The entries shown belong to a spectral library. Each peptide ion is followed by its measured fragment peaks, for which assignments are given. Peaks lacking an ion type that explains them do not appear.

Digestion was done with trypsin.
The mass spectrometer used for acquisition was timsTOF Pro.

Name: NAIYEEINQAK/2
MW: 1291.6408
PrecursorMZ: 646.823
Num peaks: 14
282.141 57 b3-NH3
299.169 36 b3
407.200 38 y7-H2O++
422.154 75 int YEE
445.200 36 b4-NH3
460.248 83 y4
488.739 44 y8-H2O++
573.331 222 y5
684.354 43 y6-H2O
702.378 426 y6
720.323 47 b6
831.412 584 y7
994.476 999 y8
1107.558 380 y9
Chance of being right: 99%

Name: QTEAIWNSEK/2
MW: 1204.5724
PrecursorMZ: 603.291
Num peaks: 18
342.125 119 b3-NH3
359.150 49 b3
412.181 49 b4-H2O
413.164 278 b4-NH3
459.223 31 y4-H2O
477.220 82 y4
501.243 38 int IWNS
525.273 72 b5-H2O
526.256 25 b5-NH3
645.294 137 y5-H2O
663.311 999 y5
729.371 92 b6
776.388 477 y6
825.383 29 b7-H2O
847.422 163 y7
958.454 70 y8-H2O
976.464 488 y8
1077.519 270 y9
Chance of being right: 99%

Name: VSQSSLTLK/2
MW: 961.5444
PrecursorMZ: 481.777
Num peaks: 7
297.152 47 b3-H2O
361.244 47 y3
456.310 64 y4-H2O
561.355 254 y5
648.386 898 y6
776.444 446 y7
863.478 999 y8
Chance of being right: 99%

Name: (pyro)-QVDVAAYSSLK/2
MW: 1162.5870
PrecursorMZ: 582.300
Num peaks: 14
251.104 45 int YS
326.132 100 b3
425.198 119 b4
434.259 198 y4
479.206 47 b5-NH3
496.246 84 b5
579.308 86 y5-H2O
597.322 554 y5
668.358 414 y6
721.388 67 y7-H2O
739.394 999 y7
838.466 186 y8
936.480 55 y9-NH3
953.502 156 y9
Chance of being right: 99%